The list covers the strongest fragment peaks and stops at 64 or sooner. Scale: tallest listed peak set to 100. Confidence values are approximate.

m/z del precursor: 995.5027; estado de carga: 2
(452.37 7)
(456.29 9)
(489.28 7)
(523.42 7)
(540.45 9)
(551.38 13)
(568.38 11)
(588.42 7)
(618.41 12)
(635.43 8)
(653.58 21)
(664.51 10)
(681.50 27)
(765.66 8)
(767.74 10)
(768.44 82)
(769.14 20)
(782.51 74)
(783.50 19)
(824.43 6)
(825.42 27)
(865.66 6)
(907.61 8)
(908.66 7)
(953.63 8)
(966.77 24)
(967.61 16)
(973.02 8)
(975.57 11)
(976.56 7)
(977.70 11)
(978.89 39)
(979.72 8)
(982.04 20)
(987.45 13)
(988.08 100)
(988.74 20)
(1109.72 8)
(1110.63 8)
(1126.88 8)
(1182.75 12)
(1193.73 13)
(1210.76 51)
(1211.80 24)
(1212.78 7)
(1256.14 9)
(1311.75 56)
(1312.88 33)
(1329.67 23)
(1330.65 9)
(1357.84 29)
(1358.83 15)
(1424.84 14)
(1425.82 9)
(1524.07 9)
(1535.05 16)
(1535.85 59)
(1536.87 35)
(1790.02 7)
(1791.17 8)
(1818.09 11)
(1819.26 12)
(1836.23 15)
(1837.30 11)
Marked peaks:
  489.28 y5
  588.42 y6 +V
  907.61 y9 +YGV
  1109.72 y11 +SD
  767.74 y16^2
  824.43 y17^2 +L
  456.29 b5
  782.51 b9
  783.50 b9 13C
Top candidate: GGEVLPGGDVSDYGVVLGSGR - 90%
PTMs: none; Chemical formula: C85H136N24O31; Calculated monoisotopic mass: 1988.9803 Da; Mass error: +5.3 ppm; Bonds covered: 7 of 20; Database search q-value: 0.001; Observed mass: 1988.991 Da; Residues the ladder does not order: G1-V4, P6-D9, S11-D12, Y13-V15, L17-R21

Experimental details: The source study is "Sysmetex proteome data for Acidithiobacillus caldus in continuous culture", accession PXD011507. Sampled organism(s): Acidithiobacillus caldus. The sample: strain: DSM 8584; genome: GCF_000175575.2; setting: axenic continuous culture, 38 °C; medium: Mackintosh basal salt medium with 5 mM potassium tetrathionate, pH 2.0. The peptides result from digestion with trypsin. Acquired on LTQ Orbitrap Elite with CID. Fragments were measured at unit resolution, so match them within 0.5 m/z.